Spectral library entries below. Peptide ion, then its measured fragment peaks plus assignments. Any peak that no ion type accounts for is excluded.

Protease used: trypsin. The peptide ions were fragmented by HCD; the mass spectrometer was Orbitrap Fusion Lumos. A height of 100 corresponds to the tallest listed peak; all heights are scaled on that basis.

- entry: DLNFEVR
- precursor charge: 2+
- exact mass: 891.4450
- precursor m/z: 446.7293
> (158.091, 4) "y1-NH3"
> (175.119, 20) "y1"
> (201.123, 100) "a2"
> (229.116, 9) "b2"
> (257.159, 4) "y2-NH3"
> (274.187, 25) "y2"
> (343.163, 9) "b3"
> (391.160, 6) "int NFE"
> (403.230, 13) "y3"
> (550.298, 27) "y4"
> (647.312, 22) "y5-NH3"
> (664.340, 72) "y5"
Conf.: 98%

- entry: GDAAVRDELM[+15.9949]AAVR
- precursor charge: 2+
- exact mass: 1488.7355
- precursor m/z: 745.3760
> (158.091, 1) "y1-NH3"
> (175.119, 9) "y1"
> (216.097, 1) "a3"
> (244.091, 3) "b3"
> (257.160, 2) "y2-NH3"
> (274.185, 1) "y2"
> (315.129, 3) "b4"
> (345.223, 2) "y3"
> (416.264, 2) "y4"
> (612.384, 2) "y6-CH4SO"
> (627.352, 38) "y12-CH4SO++"
> (657.329, 1) "a7"
> (659.353, 17) "y12++"
> (685.332, 2) "b7"
> (713.376, 100) "prec-CH4SO++"
> (736.367, 3) "prec-H2O++"
> (741.427, 2) "y7-CH4SO"
> (814.361, 2) "b8"
> (856.451, 4) "y8-CH4SO"
> (899.460, 2) "a9"
> (920.449, 2) "y8"
> (927.454, 2) "b9"
> (1152.561, 2) "b12-CH4SO"
> (1251.625, 2) "b13-CH4SO"
> (1315.647, 1) "b13"
Conf.: 99%

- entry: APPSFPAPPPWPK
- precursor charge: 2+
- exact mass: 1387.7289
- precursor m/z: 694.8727
> (129.102, 16) "y1-H2O"
> (130.086, 13) "y1-NH3"
> (141.102, 42) "a2"
> (159.091, 13) "immonium W"
> (169.097, 27) "b2"
> (226.153, 8) "y2-H2O"
> (244.165, 45) "y2"
> (266.150, 6) "b3"
> (314.149, 11) "int PSF-H2O"
> (332.162, 7) "int PSF"
> (335.172, 6) "b4-H2O"
> (353.183, 9) "b4"
> (429.214, 10) "int PPSF"
> (472.257, 15) "a5"
> (478.245, 14) "int PPPW"
> (482.238, 13) "b5-H2O"
> (500.250, 15) "b5"
> (527.300, 11) "y4"
> (597.307, 8) "b6"
> (624.350, 30) "y5"
> (659.357, 30) "y12++"
> (721.404, 100) "y6"
> (792.441, 8) "y7"
> (889.494, 48) "y8"
> (1036.558, 11) "y9"
> (1123.591, 5) "y10"
> (1220.641, 61) "y11"
Conf.: 99%

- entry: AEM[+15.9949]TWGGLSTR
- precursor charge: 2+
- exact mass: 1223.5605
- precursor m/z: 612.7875
> (159.091, 6) "immonium W"
> (173.092, 16) "a2"
> (175.119, 18) "y1"
> (201.087, 17) "b2"
> (258.145, 4) "int GLS"
> (276.162, 4) "y2"
> (284.125, 5) "b3-CH4SO"
> (346.172, 4) "y3-NH3"
> (348.121, 11) "b3"
> (363.199, 13) "y3"
> (431.161, 5) "b4-H2O"
> (449.171, 5) "b4"
> (503.740, 8) "y9-H2O++"
> (533.304, 15) "y5"
> (590.325, 100) "y6"
> (776.405, 65) "y7"
> (859.444, 6) "y8-H2O"
> (877.452, 59) "y8"
> (960.487, 16) "y9-CH4SO"
Conf.: 99%